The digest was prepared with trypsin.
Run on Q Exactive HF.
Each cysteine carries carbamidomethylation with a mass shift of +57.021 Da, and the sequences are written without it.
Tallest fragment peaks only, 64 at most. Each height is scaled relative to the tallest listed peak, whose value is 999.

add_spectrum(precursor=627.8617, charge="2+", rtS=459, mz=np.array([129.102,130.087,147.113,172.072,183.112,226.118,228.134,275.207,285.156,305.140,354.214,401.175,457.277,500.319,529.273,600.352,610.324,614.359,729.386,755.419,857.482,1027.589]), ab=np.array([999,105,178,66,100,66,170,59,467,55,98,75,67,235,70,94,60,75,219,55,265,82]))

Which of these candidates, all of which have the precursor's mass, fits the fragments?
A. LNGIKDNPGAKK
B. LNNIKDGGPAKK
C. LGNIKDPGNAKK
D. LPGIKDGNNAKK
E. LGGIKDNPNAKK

Choose A, LNGIKDNPGAKK.

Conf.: 99%
Fragment annotation:
129.102,y1-18
130.087,y1-17
147.113,y1
172.072,internal-NG
226.118,internal-PGA
228.134,b2
275.207,y2
285.156,b3
354.214,internal-PGAK
500.319,y5
614.359,y6
729.386,y7
857.482,y8
1027.589,y10